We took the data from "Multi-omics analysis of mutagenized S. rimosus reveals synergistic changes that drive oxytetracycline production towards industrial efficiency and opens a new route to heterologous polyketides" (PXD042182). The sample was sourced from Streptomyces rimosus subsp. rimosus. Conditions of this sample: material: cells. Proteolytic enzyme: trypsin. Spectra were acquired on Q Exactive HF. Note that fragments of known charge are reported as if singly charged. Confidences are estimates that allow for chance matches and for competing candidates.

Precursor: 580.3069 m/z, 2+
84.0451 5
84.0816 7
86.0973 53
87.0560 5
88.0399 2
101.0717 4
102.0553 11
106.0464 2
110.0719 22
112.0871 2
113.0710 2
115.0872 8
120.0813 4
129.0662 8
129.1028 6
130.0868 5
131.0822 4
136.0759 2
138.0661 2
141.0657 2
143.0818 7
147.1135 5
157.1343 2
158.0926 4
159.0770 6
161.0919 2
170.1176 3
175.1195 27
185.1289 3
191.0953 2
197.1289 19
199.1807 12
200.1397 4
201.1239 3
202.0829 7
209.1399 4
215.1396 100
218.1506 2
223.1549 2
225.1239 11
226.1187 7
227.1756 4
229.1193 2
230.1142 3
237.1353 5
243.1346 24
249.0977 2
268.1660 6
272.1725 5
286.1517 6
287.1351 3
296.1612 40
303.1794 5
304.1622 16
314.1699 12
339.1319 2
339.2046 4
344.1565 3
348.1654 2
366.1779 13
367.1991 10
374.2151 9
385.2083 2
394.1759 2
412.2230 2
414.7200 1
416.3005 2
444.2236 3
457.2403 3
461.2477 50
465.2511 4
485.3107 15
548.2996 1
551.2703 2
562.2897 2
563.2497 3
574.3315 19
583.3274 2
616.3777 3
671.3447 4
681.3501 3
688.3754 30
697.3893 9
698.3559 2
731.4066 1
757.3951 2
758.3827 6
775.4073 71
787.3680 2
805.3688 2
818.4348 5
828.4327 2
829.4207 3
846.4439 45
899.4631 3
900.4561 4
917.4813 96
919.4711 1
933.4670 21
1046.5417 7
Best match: EIAASNISAQR (prob. 0.99)
Mods: none
Formula: C47H82N16O18
Monoisotopic mass: 1158.5993 Da
Mass error: -0.0 ppm
Bonds covered: 9 of 10
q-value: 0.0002
From protein: General stress protein 69 (yhdN7, A0ABY3Z3K4)
Precursor neutral mass: 1158.599 Da
Order not fixed by the main ion series: E1-I2
Peak identities: imm. E-H2O at 84.05, imm. L/I at 86.10, imm. N at 87.06, imm. Q at 101.07, a1 at 102.06, imm. R-NH3 at 112.09, int(AA-CO) at 115.09, int(AS-CO) at 131.08, int(AS-H2O) at 141.07, int(AA) at 143.08, int(IA-CO) at 157.13, y1-NH3 at 158.09, int(AS) at 159.08, y1 at 175.12, int(IA) at 185.13, int(IS) at 201.12, int(SN) at 202.08, a2 at 215.14, b2-H2O at 225.12, int(AAS) at 230.11, b2 at 243.13, y2-NH3 at 286.15, int(SAQ) at 287.14, b3-H2O at 296.16, y2 at 303.18, b3 at 314.17, int(AASN) at 344.16, b4-H2O at 367.20, y3 at 374.22, b4 at 385.21, y8-H2O 2+ at 414.72, y4-NH3 at 444.22, y4 at 461.25, y5 at 574.33, y6-NH3 at 671.34, y6 at 688.38, y7-H2O at 757.40, y7-NH3 at 758.38, y7 at 775.41, y8-H2O at 828.43, y8-NH3 at 829.42, y8 at 846.44, y9-H2O at 899.46, y9-NH3 at 900.46, y9 at 917.48